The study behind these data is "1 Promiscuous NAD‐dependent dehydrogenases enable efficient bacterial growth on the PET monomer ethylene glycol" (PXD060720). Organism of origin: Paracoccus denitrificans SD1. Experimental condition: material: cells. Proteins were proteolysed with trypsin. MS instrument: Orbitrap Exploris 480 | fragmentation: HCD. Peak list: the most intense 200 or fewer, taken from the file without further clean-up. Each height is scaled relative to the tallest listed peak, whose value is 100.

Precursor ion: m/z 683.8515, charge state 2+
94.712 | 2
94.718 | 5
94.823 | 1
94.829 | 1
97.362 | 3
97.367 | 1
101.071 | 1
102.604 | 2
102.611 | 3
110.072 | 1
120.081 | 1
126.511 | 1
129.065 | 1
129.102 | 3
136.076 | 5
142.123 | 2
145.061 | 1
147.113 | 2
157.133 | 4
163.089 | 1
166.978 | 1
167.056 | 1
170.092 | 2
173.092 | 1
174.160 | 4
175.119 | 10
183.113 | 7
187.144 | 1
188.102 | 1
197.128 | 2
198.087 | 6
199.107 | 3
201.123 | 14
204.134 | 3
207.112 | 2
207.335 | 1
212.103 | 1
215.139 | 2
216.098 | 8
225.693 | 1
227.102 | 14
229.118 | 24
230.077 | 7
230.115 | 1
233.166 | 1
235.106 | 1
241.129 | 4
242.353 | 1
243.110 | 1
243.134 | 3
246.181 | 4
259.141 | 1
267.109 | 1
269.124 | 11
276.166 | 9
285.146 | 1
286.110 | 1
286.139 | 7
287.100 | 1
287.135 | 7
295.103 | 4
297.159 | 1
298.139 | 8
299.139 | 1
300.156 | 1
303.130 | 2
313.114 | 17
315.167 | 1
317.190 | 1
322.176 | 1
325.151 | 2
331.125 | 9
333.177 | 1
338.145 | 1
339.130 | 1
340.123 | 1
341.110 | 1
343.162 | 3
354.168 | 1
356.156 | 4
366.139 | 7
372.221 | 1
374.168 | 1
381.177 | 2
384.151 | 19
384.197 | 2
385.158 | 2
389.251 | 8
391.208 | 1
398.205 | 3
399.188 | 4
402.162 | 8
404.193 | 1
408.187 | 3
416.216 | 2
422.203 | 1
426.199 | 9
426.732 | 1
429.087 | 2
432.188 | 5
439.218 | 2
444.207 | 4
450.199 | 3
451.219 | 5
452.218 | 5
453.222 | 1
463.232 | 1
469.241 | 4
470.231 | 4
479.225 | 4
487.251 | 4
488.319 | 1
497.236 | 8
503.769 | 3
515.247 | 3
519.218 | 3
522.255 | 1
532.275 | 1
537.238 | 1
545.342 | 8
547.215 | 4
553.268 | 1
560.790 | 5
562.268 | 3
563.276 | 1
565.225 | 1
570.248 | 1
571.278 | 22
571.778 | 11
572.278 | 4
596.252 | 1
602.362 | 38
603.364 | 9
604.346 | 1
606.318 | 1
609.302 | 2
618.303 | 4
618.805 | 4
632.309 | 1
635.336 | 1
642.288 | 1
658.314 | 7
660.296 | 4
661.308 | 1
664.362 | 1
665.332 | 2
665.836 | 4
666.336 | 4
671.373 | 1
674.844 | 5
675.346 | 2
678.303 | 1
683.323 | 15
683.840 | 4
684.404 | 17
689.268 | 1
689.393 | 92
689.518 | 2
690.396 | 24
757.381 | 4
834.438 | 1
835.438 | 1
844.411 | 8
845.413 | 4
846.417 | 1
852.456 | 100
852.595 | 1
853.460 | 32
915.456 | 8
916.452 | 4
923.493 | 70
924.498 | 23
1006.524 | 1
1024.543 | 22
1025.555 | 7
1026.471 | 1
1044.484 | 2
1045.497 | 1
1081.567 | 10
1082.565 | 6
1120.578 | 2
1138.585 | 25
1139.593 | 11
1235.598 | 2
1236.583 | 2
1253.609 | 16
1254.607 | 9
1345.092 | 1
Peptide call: LDGGTAYSGGVITR
Estimated confidence: 99%
Lower-ranked matches: nothing close
Molecular formula: C58H95N17O21; Precursor mass error: -0.3 ppm; Bond coverage: 13 of 13; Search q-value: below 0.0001; Observed mass: 1365.688 Da
Annotation:
175.12 → y1
276.17 → y2
389.25 → y3
488.32 → y4
545.34 → y5
602.36 → y6
689.39 → y7
852.46 → y8
426.73 → y8²⁺
923.49 → y9
1024.54 → y10
1081.57 → y11
1138.59 → y12
1253.61 → y13
229.12 → b2
286.14 → b3
343.16 → b4
444.21 → b5
515.25 → b6
678.30 → b7
259.14 → y2-NH3
372.22 → y3-NH3
834.44 → y8-H2O
1006.52 → y10-H2O
503.77 → y10-H2O²⁺
532.28 → y11-H2O²⁺
1120.58 → y12-H2O
560.79 → y12-H2O²⁺
1235.60 → y13-H2O
1236.58 → y13-NH3
618.30 → y13-H2O²⁺
325.15 → b4-H2O
426.20 → b5-H2O
497.24 → b6-H2O
660.30 → b7-H2O
201.12 → a2
315.17 → a4
416.22 → a5
487.25 → a6
674.84 → parent-H2O²⁺
145.06 → SG internal
173.09 → TA internal
187.14 → IT-CO internal
197.13 → IT-H2O internal
198.09 → GGT-H2O internal
207.11 → AY-CO internal
212.10 → GTA-H2O internal
215.14 → IT internal
216.10 → GGT internal
230.08 → DGG internal
230.12 → GTA internal
235.11 → AY internal
287.14 → GGTA internal
331.13 → DGGT internal
136.08 → immonium Y
603.36 → y6+i
618.81 → y13-H2O²⁺+i
675.35 → parent-H2O²⁺+i
690.40 → y7+i
835.44 → y8-H2O+i
853.46 → y8+i
924.50 → y9+i
1025.56 → y10+i
1082.57 → y11+i
1139.59 → y12+i
1254.61 → y13+i